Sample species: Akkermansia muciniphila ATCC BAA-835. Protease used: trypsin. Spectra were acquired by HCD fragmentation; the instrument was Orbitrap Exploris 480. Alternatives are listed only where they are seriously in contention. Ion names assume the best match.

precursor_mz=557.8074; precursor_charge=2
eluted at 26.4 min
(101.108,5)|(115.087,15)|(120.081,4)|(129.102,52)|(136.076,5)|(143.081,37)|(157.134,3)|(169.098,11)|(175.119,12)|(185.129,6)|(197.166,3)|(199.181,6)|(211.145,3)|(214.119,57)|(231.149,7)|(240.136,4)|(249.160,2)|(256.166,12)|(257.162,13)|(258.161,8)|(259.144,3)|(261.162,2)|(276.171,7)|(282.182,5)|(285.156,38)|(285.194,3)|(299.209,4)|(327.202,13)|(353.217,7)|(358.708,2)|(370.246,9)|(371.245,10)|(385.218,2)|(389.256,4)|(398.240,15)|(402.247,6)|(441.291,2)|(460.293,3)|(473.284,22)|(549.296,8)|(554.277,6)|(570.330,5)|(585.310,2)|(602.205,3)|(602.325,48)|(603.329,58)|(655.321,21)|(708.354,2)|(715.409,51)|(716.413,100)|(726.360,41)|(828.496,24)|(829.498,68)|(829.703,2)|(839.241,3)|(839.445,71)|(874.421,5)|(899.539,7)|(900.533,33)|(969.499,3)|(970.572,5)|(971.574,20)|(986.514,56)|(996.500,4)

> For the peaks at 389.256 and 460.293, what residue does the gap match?
Gap of 71.037 observed, consistent with residue mass 71.037 for alanine (A).

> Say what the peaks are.
y1 +R = 175.119, y4 +TFM = 554.277, y5 +T = 655.321, y6 +A = 726.360, y7 +L = 839.445, y8 +F = 986.514, b2 +KF = 276.171, b3 +L = 389.256, b4 +A = 460.293, y6-18 = 708.354, b2-18 = 258.161, b2-17 = 259.144, b3-18 = 371.245, a1 = 101.108, p-17(2+) = 549.296, immonium F = 120.081

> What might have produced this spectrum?
KFLATTFMR
Confidence: secure, 99%

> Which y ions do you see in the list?
y1, y4, y5, y6, y7 and y8.

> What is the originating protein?
DNA-directed RNA polymerase subunit beta (rpoB, B2UQY2), residues 190 to 198.

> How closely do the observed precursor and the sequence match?
The deviation from the calculated m/z of 557.8075 is -0.2 ppm.